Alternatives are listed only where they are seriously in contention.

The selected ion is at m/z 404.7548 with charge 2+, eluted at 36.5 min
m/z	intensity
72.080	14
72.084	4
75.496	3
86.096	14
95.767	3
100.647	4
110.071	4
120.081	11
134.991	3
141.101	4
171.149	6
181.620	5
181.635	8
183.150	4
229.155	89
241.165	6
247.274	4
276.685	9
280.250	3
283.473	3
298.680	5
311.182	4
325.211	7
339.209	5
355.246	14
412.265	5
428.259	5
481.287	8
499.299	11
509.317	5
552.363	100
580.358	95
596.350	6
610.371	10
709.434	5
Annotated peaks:
- 229.155: y(2)
- 610.371: y(6)
- 709.434: y(7)
- 355.246: b(3)
- 412.265: b(4)
- 509.317: b(5)
- 580.358: b(6)
- 339.209: b(7)^2+
- 171.149: a(2)
- 552.363: a(6)
- 311.182: int. RGP
- 72.080: imm V
- 86.096: imm L/I
Ranking:
1. VVRGPAPL	99%
Modified residues: none; Elemental formula: C37H65N11O9; Precursor error: -2.0 ppm; Matched intensity: 75%; Bond coverage: 7 of 7; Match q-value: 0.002; Order taken from the database: none

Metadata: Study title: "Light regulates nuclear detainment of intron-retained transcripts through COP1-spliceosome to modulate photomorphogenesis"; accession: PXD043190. Sample organism: Arabidopsis thaliana. Sample conditions: genotype: DCS1 overexpression (YFP tag); treatment: immunoprecipitation bait DCS1 (YFP tag). Protease used: trypsin. Peptides were fragmented with HCD and the spectra were recorded on Orbitrap Fusion.